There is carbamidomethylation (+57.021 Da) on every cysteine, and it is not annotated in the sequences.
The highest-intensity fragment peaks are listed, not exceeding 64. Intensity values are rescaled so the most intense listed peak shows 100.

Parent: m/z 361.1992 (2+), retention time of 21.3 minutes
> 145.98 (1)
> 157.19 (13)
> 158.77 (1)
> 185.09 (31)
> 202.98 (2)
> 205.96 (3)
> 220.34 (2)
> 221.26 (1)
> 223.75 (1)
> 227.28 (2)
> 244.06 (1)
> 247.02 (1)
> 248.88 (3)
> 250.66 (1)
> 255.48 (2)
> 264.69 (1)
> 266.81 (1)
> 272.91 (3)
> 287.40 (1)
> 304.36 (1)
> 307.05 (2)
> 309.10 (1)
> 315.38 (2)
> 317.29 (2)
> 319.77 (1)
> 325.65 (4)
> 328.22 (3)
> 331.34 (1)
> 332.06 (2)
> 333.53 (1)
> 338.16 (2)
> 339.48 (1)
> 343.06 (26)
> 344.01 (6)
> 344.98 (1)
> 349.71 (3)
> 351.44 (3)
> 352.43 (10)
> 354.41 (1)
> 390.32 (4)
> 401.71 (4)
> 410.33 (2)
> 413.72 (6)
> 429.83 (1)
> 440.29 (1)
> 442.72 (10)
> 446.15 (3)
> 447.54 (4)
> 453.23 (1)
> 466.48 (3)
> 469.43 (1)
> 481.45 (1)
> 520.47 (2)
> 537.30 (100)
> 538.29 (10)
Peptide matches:
#1 ALGFDAK (confidence 60%)
Observed mass: 720.384 Da
Peak identities:
537.30  y5
325.65  y6++
185.09  b2
157.19  a2
352.43  parent-H2O++
538.29  y5 isotope

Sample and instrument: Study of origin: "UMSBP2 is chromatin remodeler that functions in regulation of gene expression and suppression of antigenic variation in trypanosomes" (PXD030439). The sample comes from Trypanosoma brucei. Proteolysis was carried out with trypsin. Measured on LTQ Orbitrap (CID). The fragment scans are low resolution (about ±0.5 m/z).